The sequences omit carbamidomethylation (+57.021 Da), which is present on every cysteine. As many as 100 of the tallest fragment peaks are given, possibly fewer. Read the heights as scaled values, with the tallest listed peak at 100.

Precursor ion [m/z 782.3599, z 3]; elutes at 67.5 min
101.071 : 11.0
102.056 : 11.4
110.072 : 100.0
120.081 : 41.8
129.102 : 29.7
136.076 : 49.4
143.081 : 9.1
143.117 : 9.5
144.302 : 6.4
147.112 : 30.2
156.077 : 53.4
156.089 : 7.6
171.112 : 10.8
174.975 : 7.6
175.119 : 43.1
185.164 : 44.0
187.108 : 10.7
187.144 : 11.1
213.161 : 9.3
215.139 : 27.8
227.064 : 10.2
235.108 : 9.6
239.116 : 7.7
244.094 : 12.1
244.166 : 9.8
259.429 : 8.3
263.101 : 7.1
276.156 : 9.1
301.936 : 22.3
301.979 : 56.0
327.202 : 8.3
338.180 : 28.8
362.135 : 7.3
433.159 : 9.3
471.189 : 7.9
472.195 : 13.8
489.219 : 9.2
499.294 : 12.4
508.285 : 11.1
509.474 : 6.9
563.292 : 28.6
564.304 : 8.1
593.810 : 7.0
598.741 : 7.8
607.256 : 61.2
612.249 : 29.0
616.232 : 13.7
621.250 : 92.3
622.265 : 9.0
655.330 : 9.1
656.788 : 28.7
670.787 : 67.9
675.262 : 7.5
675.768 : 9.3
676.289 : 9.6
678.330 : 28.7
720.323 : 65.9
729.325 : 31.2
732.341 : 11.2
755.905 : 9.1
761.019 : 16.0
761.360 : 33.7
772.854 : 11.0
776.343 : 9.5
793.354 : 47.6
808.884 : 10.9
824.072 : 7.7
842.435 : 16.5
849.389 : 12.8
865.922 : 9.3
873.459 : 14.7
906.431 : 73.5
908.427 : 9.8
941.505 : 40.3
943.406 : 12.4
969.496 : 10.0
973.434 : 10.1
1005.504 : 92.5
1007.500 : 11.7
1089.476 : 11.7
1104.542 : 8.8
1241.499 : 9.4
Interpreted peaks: 175.12 is y1, 563.29 is y5, 678.33 is y6, 793.35 is y7, 906.43 is y8, 1005.50 is y9, 808.88 is y14²⁺, 263.10 is b2, 616.23 is b5, 729.33 is b6, 1241.50 is b10, 621.25 is b10²⁺, 670.79 is b11²⁺, 720.32 is b12²⁺, 842.44 is y8-CH4SO, 941.51 is y9-CH4SO, 612.25 is b10-H2O²⁺, 235.11 is a2, 776.34 is precursor-H2O³⁺, 185.16 is int(VI-CO), 213.16 is int(VI), 239.12 is int(TH), 244.09 is int(DAG), 338.18 is int(THV), 110.07 is immonium H, 120.08 is immonium F
Likeliest peptide: FDDTHLCNTHVVIDDAGM[+15.9949]IR (secure, 99%)
Modified residues: oxidation on M18 | Monoisotopic mass: 2344.0576 Da | Matched intensity: 53% | Backbone bonds with an ion: 10 of 19 | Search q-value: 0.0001 | Measured neutral mass: 2344.058 Da

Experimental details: The analysed material came from Arabidopsis thaliana. Digest: trypsin. Acquisition details: instrument Q Exactive HF, fragmentation HCD.